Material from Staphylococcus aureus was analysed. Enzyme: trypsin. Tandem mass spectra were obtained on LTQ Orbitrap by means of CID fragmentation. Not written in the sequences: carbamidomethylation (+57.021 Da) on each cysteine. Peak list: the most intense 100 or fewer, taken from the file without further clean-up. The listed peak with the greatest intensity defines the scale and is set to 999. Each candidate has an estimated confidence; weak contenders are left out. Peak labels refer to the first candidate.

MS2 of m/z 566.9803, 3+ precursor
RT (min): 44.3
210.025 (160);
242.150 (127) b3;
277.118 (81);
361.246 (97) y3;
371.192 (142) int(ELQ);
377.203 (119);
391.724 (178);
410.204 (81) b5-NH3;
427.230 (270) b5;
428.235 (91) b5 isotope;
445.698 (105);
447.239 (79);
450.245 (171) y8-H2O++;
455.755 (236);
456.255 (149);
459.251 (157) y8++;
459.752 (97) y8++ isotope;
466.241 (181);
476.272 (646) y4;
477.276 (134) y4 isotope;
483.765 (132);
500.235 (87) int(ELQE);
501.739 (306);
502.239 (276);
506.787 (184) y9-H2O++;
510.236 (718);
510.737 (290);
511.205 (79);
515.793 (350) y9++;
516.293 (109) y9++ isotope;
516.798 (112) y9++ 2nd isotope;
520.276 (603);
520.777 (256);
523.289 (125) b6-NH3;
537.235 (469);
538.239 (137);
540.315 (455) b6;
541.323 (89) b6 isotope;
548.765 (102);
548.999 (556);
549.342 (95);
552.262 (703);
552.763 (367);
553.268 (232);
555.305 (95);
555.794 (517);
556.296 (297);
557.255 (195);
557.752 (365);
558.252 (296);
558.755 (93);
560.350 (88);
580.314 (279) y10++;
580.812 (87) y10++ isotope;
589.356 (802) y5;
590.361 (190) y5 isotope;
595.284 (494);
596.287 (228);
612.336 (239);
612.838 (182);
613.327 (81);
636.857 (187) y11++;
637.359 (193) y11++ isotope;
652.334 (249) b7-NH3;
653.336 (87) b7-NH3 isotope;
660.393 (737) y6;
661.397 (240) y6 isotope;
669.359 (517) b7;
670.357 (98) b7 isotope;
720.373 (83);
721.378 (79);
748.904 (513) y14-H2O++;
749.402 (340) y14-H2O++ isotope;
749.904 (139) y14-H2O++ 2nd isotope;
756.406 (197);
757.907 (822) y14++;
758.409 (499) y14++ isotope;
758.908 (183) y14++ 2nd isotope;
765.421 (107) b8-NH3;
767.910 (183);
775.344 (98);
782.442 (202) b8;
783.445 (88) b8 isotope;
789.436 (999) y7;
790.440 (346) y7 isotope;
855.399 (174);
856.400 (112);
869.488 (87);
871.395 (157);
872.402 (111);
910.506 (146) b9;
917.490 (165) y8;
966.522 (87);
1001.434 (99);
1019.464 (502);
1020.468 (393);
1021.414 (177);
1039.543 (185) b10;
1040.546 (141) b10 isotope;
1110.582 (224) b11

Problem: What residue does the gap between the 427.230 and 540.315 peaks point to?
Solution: Subtraction gives 113.085, which matches the residue mass of leucine or isoleucine (L/I) (113.084).

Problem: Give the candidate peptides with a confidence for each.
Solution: AIGNALELQEAIDTLK
Probability correct: 99%

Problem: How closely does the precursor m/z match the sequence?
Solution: Referenced to the computed m/z of 566.9806, the error is -0.5 ppm.

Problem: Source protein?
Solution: Pyrimidine-nucleoside phosphorylase (pdp, Q99SC3), residues 246 to 261.

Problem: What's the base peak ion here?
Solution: It is y7 at m/z 789.436: the last 7 residues (EAIDTLK), charge 1+.

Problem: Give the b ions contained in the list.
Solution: b3, b5, b6, b7, b8, b9, b10 and b11.